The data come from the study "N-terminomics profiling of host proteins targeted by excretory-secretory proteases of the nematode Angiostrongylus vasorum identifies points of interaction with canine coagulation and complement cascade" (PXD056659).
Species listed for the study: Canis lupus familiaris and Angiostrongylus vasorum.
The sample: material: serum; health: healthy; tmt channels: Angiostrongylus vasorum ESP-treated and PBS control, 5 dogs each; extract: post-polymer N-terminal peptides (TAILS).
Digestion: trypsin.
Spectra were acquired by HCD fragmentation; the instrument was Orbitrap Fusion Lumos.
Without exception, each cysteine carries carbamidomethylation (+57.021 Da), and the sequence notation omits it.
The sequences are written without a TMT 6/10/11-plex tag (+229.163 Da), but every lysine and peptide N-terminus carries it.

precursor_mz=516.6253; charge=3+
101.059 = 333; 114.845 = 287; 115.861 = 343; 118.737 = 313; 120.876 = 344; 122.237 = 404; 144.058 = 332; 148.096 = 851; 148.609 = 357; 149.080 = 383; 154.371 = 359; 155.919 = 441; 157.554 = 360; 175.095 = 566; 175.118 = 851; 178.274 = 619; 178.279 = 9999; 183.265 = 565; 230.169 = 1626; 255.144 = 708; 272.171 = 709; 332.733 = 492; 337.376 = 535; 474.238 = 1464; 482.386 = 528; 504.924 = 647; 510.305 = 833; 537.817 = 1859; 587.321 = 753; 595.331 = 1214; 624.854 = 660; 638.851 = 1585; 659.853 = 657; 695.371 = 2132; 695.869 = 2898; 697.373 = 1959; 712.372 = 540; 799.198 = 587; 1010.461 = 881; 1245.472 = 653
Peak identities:
175.118	y1
272.171	y2
537.817	y7(2+)
595.331	y8(2+)
474.238	b2
587.321	b3
638.851	b7(2+)
255.144	y2-17
230.169	cleaved tag
Best candidate: EDICTAKPR
Reliability: 99%
Modifications: only the fixed ones
Precursor error: -0.2 ppm
Bonds covered: 5 of 8
Cleavage: one end was not made by the enzyme
Stretches of unproven order: C4-K7